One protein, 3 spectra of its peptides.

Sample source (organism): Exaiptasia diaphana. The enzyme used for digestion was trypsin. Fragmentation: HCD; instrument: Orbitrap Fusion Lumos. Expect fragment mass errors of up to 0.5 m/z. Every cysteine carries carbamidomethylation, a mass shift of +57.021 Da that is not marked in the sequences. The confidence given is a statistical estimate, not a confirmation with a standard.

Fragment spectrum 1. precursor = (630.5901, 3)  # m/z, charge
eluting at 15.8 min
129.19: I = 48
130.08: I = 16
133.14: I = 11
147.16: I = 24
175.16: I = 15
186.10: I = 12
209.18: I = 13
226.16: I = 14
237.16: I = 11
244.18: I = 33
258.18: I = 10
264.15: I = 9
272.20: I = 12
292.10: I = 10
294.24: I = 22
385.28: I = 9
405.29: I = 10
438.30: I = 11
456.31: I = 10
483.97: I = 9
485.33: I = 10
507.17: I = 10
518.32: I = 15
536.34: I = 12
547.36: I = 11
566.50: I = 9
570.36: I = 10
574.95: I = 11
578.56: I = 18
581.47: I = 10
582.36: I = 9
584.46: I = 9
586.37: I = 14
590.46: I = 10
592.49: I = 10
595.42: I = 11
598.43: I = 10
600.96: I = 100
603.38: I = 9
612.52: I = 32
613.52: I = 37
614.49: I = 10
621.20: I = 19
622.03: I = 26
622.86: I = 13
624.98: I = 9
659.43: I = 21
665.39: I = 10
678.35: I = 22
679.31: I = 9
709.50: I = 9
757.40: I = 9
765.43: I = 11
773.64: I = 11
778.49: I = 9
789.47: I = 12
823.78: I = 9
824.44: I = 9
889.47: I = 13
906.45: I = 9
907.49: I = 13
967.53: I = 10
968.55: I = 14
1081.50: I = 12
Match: ENTEVHVDCQCNCPK
Conf.: 99%
Peak labels:
m/z 147.16: y1
m/z 518.32: y4
m/z 678.35: y5
m/z 483.97: y7(2+)
m/z 1081.50: y8
m/z 659.43: y10(2+)
m/z 773.64: y12(2+)
m/z 405.29: b7(2+)
m/z 129.19: y1-H2O
m/z 906.45: b8-H2O
m/z 226.16: b2-H2O or y2-H2O
m/z 244.18: b2 or y2
m/z 823.78: b13(2+) or y13(2+)
m/z 624.98: p-H2O(3+)
m/z 679.31: y5 isotope

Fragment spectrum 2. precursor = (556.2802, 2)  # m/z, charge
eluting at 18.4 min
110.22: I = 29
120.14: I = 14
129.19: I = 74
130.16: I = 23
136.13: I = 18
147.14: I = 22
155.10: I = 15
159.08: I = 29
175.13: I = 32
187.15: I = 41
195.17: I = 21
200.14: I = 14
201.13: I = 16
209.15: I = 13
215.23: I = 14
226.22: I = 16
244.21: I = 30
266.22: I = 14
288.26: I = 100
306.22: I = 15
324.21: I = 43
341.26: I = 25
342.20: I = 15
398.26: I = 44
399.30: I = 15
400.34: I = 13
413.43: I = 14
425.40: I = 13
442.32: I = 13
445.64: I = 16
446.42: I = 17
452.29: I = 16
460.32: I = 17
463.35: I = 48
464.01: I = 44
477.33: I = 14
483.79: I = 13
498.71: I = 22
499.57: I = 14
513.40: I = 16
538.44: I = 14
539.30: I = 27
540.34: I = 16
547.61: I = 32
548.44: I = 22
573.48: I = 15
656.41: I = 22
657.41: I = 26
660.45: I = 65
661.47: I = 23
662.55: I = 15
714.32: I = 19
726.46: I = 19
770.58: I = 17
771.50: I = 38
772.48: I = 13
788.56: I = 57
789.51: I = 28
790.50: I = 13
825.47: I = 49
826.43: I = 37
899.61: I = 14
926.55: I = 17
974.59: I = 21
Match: HGGSFIDGPPK
Conf.: 99%
Peak labels:
m/z 147.14: y1
m/z 244.21: y2
m/z 341.26: y3
m/z 398.26: y4
m/z 513.40: y5
m/z 974.59: y10
m/z 195.17: b2
m/z 714.32: b7
m/z 771.50: b8
m/z 129.19: y1-H2O
m/z 226.22: y2-H2O
m/z 324.21: y3-NH3
m/z 547.61: p-H2O(2+)
m/z 120.14: imm. F
m/z 399.30: y4 isotope
m/z 772.48: b8 isotope

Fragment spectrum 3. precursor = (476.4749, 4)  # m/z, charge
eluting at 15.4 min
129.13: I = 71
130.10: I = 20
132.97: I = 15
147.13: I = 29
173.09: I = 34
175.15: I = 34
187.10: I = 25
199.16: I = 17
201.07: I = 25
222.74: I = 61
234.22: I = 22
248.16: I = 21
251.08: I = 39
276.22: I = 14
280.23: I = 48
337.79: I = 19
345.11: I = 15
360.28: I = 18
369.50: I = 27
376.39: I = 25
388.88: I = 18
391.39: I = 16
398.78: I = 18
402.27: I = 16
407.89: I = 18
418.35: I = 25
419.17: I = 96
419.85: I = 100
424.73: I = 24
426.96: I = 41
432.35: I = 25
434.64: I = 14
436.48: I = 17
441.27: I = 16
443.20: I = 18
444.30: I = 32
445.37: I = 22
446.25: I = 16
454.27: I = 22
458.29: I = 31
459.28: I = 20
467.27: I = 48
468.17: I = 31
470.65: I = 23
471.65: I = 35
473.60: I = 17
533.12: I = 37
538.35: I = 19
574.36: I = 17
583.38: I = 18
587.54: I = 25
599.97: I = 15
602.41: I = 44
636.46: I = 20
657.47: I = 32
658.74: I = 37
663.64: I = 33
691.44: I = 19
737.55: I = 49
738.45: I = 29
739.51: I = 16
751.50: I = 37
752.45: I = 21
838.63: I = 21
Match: SCNSECTLVHRPVESK
Conf.: 99%
Peak labels:
m/z 147.13: y1
m/z 234.22: y2
m/z 280.23: y5(2+)
m/z 426.96: y7(2+)
m/z 533.12: y9(2+)
m/z 583.38: y10(2+)
m/z 663.64: y11(2+)
m/z 248.16: b2
m/z 129.13: y1-H2O
m/z 345.11: b3-NH3 or y3-H2O

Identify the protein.
Vitellogenin (A0A913YHD6).